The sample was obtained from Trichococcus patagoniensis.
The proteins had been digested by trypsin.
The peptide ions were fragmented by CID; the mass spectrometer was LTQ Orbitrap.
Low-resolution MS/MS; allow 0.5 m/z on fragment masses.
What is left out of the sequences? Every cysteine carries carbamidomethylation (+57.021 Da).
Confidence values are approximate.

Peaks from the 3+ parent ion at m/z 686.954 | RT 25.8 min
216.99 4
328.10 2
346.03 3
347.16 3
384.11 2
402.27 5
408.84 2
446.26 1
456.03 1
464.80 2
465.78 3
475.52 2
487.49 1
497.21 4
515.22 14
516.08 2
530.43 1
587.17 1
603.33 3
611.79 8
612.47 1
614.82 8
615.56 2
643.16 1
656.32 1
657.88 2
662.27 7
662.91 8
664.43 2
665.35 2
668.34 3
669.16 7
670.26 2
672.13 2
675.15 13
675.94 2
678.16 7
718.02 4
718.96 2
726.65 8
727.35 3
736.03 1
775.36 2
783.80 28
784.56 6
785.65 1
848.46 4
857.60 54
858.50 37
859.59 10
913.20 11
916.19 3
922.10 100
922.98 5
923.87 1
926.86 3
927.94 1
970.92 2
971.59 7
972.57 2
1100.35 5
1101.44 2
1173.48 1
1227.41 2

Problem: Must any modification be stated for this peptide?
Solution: None to report.

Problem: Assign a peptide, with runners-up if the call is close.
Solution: SEEFNETYEGFENHNGR
Estimated probability: 0.99

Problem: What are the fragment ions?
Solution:
| m/z | ion |
|---|---|
| 465.78 | y8(2+) |
| 611.79 | y10(2+) |
| 662.27 | y11(2+) |
| 783.80 | y13(2+) |
| 922.10 | y15(2+) |
| 216.99 | b2 |
| 726.65 | y12(2+) or y6 |
| 857.60 | y14(2+) or b14(2+) |

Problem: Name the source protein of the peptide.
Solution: Lipid II isoglutaminyl synthase (glutamine-hydrolyzing) subunit GatD (gatD, A0A2T5IN61), residues 137 to 153.

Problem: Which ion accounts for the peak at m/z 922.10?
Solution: Peak m/z 922.10 -> y15(2+): the last 15 residues (EFNETYEGFENHNGR), charge 2+.